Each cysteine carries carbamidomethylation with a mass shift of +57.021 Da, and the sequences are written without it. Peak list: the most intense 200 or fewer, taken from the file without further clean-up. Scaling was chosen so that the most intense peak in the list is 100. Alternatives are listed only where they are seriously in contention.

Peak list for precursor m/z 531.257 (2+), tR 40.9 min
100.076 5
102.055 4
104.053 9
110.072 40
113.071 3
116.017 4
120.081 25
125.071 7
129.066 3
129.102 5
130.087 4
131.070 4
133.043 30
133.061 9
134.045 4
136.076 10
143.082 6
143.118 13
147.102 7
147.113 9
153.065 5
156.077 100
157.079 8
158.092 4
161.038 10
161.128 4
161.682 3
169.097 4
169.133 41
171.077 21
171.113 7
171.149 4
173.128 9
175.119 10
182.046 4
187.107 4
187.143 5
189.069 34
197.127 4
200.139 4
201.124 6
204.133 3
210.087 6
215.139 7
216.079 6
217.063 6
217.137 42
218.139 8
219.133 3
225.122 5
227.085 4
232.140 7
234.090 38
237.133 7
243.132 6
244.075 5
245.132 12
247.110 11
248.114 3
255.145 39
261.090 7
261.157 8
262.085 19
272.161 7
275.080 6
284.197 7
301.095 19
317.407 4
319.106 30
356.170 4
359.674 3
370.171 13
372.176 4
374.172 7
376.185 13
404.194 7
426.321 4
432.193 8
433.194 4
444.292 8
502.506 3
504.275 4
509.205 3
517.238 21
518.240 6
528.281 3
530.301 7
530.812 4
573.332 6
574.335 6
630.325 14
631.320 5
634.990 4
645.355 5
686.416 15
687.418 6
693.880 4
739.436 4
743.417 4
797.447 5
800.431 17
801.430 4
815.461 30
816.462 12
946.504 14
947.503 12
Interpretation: CTGLIFDVH
Confidence in the match: almost certain, 99%
Molecular formula: C47H72N12O14S
Backbone bonds with an ion: 7 of 8
Precursor neutral mass: 1060.499 Da
Peptide ends: one end was not made by the enzyme
Residues whose order the peaks leave open: C1-T2
Peak annotations: Imm-H = 110.072; Imm-F = 120.081; a1 = 133.043; a1 M+1 = 134.045; int(GL-CO) = 143.118; y1 = 156.077; y1 M+1 = 157.079; int(GL) = 171.113; a2 = 234.090; y2-H2O = 237.133; b2-H2O = 244.075; y2 = 255.145; int(IF) = 261.157; b2 = 262.085; int(TGL) = 272.161; int(GLI) = 284.197; b3-H2O = 301.095; b3 = 319.106; y3 = 370.171; int(IFD) = 376.185; a4 = 404.194; b4 = 432.193; b4 M+1 = 433.194; y4 = 517.238; y4 M+1 = 518.240; y5 = 630.325; y6 = 743.417; y7 = 800.431; y7 M+1 = 801.430

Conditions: Digestion was done with trypsin. Which instrument and fragmentation? Q Exactive HF and HCD.